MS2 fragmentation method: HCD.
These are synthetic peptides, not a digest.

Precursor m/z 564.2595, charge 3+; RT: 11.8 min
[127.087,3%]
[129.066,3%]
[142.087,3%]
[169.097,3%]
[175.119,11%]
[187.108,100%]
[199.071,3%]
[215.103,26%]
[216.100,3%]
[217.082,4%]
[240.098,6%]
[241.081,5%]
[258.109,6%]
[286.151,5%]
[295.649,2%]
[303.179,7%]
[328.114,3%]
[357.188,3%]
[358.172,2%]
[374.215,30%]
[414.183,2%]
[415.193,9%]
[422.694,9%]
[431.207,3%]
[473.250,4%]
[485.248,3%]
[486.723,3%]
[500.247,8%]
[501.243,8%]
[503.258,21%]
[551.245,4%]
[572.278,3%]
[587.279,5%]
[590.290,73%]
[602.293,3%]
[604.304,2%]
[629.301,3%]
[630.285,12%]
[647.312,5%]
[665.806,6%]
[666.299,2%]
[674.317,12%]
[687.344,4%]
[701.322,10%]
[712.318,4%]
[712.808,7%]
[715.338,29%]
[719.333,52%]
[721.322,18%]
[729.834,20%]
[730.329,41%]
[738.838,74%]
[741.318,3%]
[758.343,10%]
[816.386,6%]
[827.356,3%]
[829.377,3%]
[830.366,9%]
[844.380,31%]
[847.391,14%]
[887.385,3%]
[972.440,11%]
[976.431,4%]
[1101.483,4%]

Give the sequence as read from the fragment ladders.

Precursor neutral mass is 1689.757 Da (m/z 564.2595, charge state 3+).

y series, reading in from the C-terminus, initial value water plus a proton (19.018):
y1 175.119: +156.101 = R
y2 303.179: +128.060 = Q
y3 374.215: +71.036 = A
y4 503.258: +129.043 = E
y5 590.290: +87.032 = S
y6 719.333: +129.043 = E
y7 847.391: +128.058 = Q
y8 976.431: +129.040 = E
Last y ion to MH+: 714.33 = a gap of unknown composition

The b-ion series, read from the N-terminus, with a start of 1.007 (one proton):
b2 215.103: +214.096 = tentatively D + V, order unknown
b4 500.247: +285.144 = tentatively E + R, or V + W, order unknown
b5 587.279: +87.032 = S
b6 715.338: +128.059 = Q
b7 844.380: +129.042 = E
b8 972.440: +128.060 = Q
b9 1101.483: +129.043 = E

Putting the steps together: (214.096 Da)(285.144 Da)SQEQESEAQR. This is not a full sequence.

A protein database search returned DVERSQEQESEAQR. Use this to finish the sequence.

214.096 = DV (calculated 214.095)
285.144 = ER (calculated 285.144)
Peptide mass: 1689.755 Da (calculated).

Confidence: secure, 99%
Peaks accounted for: y1 at 175.119, a2 at 187.108, int. ES-H2O at 199.071, b2 at 215.103, int. SQ at 216.100, int. ES at 217.082, int. QE-H2O at 240.098, int. QE at 258.109, y2-NH3 at 286.151, y5++ at 295.649, y2 at 303.179, y3-NH3 at 357.188, b6++ at 358.172, y3 at 374.215, b7-NH3++ at 414.183, y7-H2O++ at 415.193, b7++ at 422.694, y4-H2O at 485.248, b8++ at 486.723, b4 at 500.247, int. ERSQ at 501.243, y4 at 503.258, b9++ at 551.245, y5-H2O at 572.278, b5 at 587.279, y5 at 590.290, y11-NH3++ at 665.806, y11++ at 674.317, a6 at 687.344, y6-H2O at 701.322, b6 at 715.338, y6 at 719.333, y12-H2O++ at 729.834, y12-NH3++ at 730.329, y12++ at 738.838, a7 at 816.386, b7-NH3 at 827.356, y7-H2O at 829.377, y7-NH3 at 830.366, b7 at 844.380, y7 at 847.391, b8 at 972.440, y8 at 976.431, b9 at 1101.483